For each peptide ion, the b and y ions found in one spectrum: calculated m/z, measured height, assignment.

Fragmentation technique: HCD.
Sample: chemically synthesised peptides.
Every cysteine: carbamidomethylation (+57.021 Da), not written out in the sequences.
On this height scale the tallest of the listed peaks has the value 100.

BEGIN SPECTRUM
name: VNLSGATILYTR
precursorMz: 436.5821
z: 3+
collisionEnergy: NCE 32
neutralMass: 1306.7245
mz | rel_int (%) | assignment
175.119 | 30 | y1
214.119 | 23 | b2
276.167 | 8 | y2
327.203 | 9 | b3
414.235 | 4 | b4
439.230 | 98 | y3
471.256 | 3 | b5
542.293 | 7 | b6
552.314 | 100 | y4
643.341 | 8 | b7
665.398 | 14 | y5
766.446 | 3 | y6
894.504 | 4 | y8
981.536 | 6 | y9
END SPECTRUM

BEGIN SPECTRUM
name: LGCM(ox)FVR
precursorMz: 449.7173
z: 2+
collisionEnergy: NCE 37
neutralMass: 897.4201
mz | rel_int (%) | assignment
171.113 | 24 | b2
175.119 | 100 | y1
274.187 | 32 | y2
331.143 | 10 | b3
364.665 | 8 | y5 2+
421.256 | 69 | y3
568.291 | 32 | y4
728.322 | 11 | y5
785.343 | 66 | y6
END SPECTRUM

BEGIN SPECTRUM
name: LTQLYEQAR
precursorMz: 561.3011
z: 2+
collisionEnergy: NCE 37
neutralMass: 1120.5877
mz | rel_int (%) | assignment
175.119 | 20 | y1
215.139 | 12 | b2
246.156 | 10 | y2
333.664 | 2 | y5 2+
343.198 | 10 | b3
374.215 | 27 | y3
456.282 | 1 | b4
503.257 | 39 | y4
666.321 | 100 | y5
779.405 | 80 | y6
907.463 | 42 | y7
1008.511 | 14 | y8
END SPECTRUM

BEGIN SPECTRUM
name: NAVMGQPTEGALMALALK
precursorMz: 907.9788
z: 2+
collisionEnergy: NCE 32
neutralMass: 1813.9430
mz | rel_int (%) | assignment
147.113 | 5 | y1
186.087 | 41 | b2
260.197 | 5 | y2
285.156 | 100 | b3
331.234 | 7 | y3
416.196 | 12 | b4
444.318 | 8 | y4
473.218 | 4 | b5
515.355 | 11 | y5
601.276 | 6 | b6
607.844 | 9 | y12 2+
646.396 | 10 | y6
759.480 | 7 | y7
799.377 | 1 | b8
830.517 | 2 | y8
887.538 | 15 | y9
1016.581 | 6 | y10
1117.629 | 5 | y11
1169.562 | 1 | b12
1214.681 | 84 | y12
1342.740 | 2 | y13
1399.761 | 18 | y14
1530.802 | 14 | y15
END SPECTRUM

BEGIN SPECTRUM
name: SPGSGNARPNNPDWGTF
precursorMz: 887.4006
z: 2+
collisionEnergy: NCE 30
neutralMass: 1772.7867
mz | rel_int (%) | assignment
166.086 | 27 | y1
185.092 | 20 | b2
242.114 | 20 | b3
267.134 | 40 | y2
324.155 | 5 | y3
329.146 | 14 | b4
386.167 | 5 | b5
469.726 | 2 | b10 2+
500.210 | 7 | b6
510.235 | 18 | y4
526.747 | 22 | b11 2+
571.247 | 8 | b7
575.273 | 9 | b12 2+
625.262 | 3 | y5
632.787 | 90 | b13 2+
694.821 | 5 | y12 2+
722.314 | 45 | y6
725.827 | 29 | b14 2+
727.348 | 58 | b8
754.337 | 42 | b15 2+
804.861 | 18 | b16 2+
824.401 | 3 | b9
836.357 | 3 | y7
843.885 | 12 | y16 2+
938.444 | 20 | b10
1047.453 | 11 | y9
1052.487 | 95 | b11
1149.540 | 3 | b12
1203.554 | 10 | y10
1264.567 | 100 | b13
1274.591 | 7 | y11
1388.634 | 5 | y12
1445.656 | 13 | y13
1450.646 | 13 | b14
1507.667 | 13 | b15
1532.688 | 7 | y14
1589.709 | 11 | y15
END SPECTRUM

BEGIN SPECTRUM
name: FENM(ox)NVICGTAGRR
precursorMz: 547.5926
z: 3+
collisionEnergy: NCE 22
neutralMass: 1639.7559
mz | rel_int (%) | assignment
175.119 | 2 | y1
277.118 | 22 | b2
309.178 | 1 | y6 2+
389.193 | 2 | y7 2+
391.161 | 3 | b3
445.735 | 10 | y8 2+
495.269 | 4 | y9 2+
552.291 | 13 | y10 2+
625.808 | 11 | y11 2+
682.830 | 100 | y12 2+
747.351 | 23 | y13 2+
END SPECTRUM

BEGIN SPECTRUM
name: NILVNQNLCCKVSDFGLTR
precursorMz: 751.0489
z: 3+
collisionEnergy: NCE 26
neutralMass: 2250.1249
mz | rel_int (%) | assignment
175.119 | 1 | y1
228.134 | 43 | b2
276.167 | 2 | y2
341.218 | 30 | b3
389.251 | 1 | y3
440.287 | 7 | b4
446.272 | 3 | y4
511.785 | 1 | y9 2+
554.330 | 1 | b5
591.800 | 2 | y10 2+
593.341 | 12 | y5
671.816 | 6 | y11 2+
682.388 | 2 | b6
708.367 | 3 | y6
728.358 | 5 | y12 2+
728.874 | 3 | b12 2+
785.379 | 10 | y13 2+
795.400 | 14 | y7
849.409 | 8 | y14 2+
894.468 | 5 | y8
906.430 | 63 | y15 2+
909.515 | 1 | b8
955.964 | 65 | y16 2+
1012.506 | 100 | y17 2+
1022.563 | 1 | y9
1182.594 | 2 | y10
1342.624 | 3 | y11
1455.708 | 1 | y12
END SPECTRUM

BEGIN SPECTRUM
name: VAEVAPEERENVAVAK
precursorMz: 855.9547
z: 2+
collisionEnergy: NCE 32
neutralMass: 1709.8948
mz | rel_int (%) | assignment
147.113 | 26 | y1
171.113 | 46 | b2
218.150 | 61 | y2
300.155 | 99 | b3
317.218 | 21 | y3
388.255 | 19 | y4
399.224 | 29 | b4
470.261 | 20 | b5
487.324 | 3 | y5
508.280 | 2 | y9 2+
567.314 | 1 | b6
601.367 | 3 | y6
612.796 | 24 | b11 2+
621.328 | 31 | y11 2+
656.846 | 22 | y12 2+
662.331 | 19 | b12 2+
697.849 | 17 | b13 2+
706.381 | 21 | y13 2+
730.409 | 1 | y7
747.383 | 3 | b14 2+
770.902 | 23 | y14 2+
782.902 | 1 | b15 2+
806.420 | 18 | y15 2+
886.510 | 6 | y8
981.500 | 1 | b9
1015.553 | 8 | y9
1110.543 | 4 | b10
1144.596 | 4 | y10
1224.585 | 20 | b11
1241.648 | 100 | y11
1312.686 | 46 | y12
1323.654 | 14 | b12
1394.691 | 32 | b13
1411.754 | 10 | y13
1493.759 | 31 | b14
1540.797 | 4 | y14
1564.797 | 17 | b15
1611.834 | 2 | y15
END SPECTRUM

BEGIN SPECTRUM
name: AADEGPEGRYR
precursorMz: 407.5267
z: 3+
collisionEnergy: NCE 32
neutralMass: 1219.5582
mz | rel_int (%) | assignment
143.081 | 25 | b2
175.119 | 12 | y1
258.108 | 6 | b3
276.156 | 23 | y4 2+
338.182 | 7 | y2
340.677 | 1 | y5 2+
389.204 | 16 | y6 2+
417.714 | 100 | y7 2+
482.236 | 97 | y8 2+
494.283 | 1 | y3
539.749 | 89 | y9 2+
551.305 | 4 | y4
575.268 | 39 | y10 2+
680.347 | 1 | y5
777.400 | 2 | y6
834.422 | 2 | y7
END SPECTRUM

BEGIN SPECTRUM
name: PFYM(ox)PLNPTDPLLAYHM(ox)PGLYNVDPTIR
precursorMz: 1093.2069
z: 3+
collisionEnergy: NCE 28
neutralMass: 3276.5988
mz | rel_int (%) | assignment
175.119 | 8 | y1
245.128 | 22 | b2
408.192 | 34 | b3
486.303 | 100 | y4
555.227 | 81 | b4
601.330 | 3 | y5
622.835 | 3 | y11 2+
696.353 | 3 | y12 2+
764.882 | 10 | y13 2+
765.364 | 25 | b6
814.442 | 6 | y7
846.414 | 6 | y14 2+
879.407 | 32 | b7
881.933 | 8 | y15 2+
938.475 | 4 | y16 2+
943.961 | 6 | b16 2+
977.505 | 6 | y8
1017.479 | 14 | b17 2+
1043.543 | 32 | y18 2+
1094.516 | 10 | b19 2+
1151.580 | 4 | y20 2+
1192.534 | 15 | b10
1200.107 | 60 | y21 2+
1244.663 | 53 | y11
1257.128 | 17 | y22 2+
1313.670 | 7 | y23 2+
1362.197 | 59 | y24 2+
1391.699 | 10 | y12
1396.659 | 8 | b24 2+
1435.714 | 3 | y25 2+
1528.758 | 5 | y13
END SPECTRUM

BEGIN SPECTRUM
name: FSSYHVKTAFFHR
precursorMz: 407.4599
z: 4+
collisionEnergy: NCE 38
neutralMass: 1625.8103
mz | rel_int (%) | assignment
156.593 | 5 | y2 2+
175.119 | 92 | y1
230.127 | 10 | y3 2+
235.108 | 4 | b2
303.661 | 13 | y4 2+
312.178 | 61 | y2
381.545 | 9 | y9 3+
439.221 | 8 | b11 3+
453.751 | 3 | y7 2+
459.246 | 100 | y3
571.815 | 4 | y9 2+
606.315 | 70 | y4
677.352 | 45 | y5
778.399 | 54 | y6
906.494 | 46 | y7
1005.563 | 30 | y8
END SPECTRUM

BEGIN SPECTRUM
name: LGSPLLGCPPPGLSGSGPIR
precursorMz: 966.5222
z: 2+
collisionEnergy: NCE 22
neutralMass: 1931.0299
mz | rel_int (%) | assignment
175.119 | 2 | y1
355.198 | 1 | b4
442.277 | 1 | y4
468.282 | 8 | b5
567.817 | 3 | y12 2+
581.366 | 15 | b6
586.331 | 2 | y6
638.387 | 8 | b7
647.832 | 1 | y13 2+
673.363 | 5 | y7
732.885 | 2 | y15 2+
786.447 | 1 | y8
798.418 | 53 | b8
837.953 | 39 | y17 2+
843.468 | 1 | y9
881.469 | 11 | y18 2+
895.471 | 4 | b9
909.980 | 2 | y19 2+
940.521 | 4 | y10
992.523 | 2 | b10
1037.574 | 9 | y11
1089.576 | 1 | b11
1134.627 | 100 | y12
1259.682 | 4 | b13
1294.657 | 12 | y13
1346.714 | 2 | b14
1351.679 | 32 | y14
1464.763 | 6 | y15
1547.789 | 1 | b17
1757.925 | 1 | b19
END SPECTRUM

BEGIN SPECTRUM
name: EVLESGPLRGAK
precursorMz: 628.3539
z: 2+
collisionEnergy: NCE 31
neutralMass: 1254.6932
mz | rel_int (%) | assignment
147.113 | 8 | y1
218.150 | 2 | y2
229.118 | 60 | b2
275.171 | 5 | y3
321.208 | 1 | y6 2+
342.202 | 16 | b3
349.719 | 2 | y7 2+
393.235 | 13 | y8 2+
431.272 | 5 | y4
457.756 | 16 | y9 2+
471.245 | 7 | b4
514.298 | 67 | y10 2+
544.357 | 1 | y5
558.277 | 1 | b5
563.833 | 13 | y11 2+
615.298 | 1 | b6
641.409 | 22 | y6
698.431 | 46 | y7
785.463 | 100 | y8
914.505 | 69 | y9
981.536 | 4 | b9
1027.589 | 53 | y10
1038.558 | 2 | b10
1109.595 | 7 | b11
END SPECTRUM

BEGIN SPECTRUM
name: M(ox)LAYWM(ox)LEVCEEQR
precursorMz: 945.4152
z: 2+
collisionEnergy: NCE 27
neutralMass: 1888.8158
mz | rel_int (%) | assignment
175.119 | 10 | y1
261.127 | 98 | b2
303.178 | 15 | y2
332.164 | 100 | b3
432.220 | 13 | y3
495.227 | 34 | b4
561.263 | 15 | y4
681.307 | 27 | b5
698.305 | 13 | y10 2+
721.293 | 66 | y5
779.837 | 7 | y11 2+
815.355 | 8 | y12 2+
820.362 | 56 | y6
828.342 | 15 | b6
941.426 | 11 | b7
949.404 | 69 | y7
1062.488 | 76 | y8
1070.469 | 14 | b8
1169.537 | 10 | b9
1209.524 | 68 | y9
1395.603 | 65 | y10
1558.667 | 33 | y11
1629.704 | 12 | y12
END SPECTRUM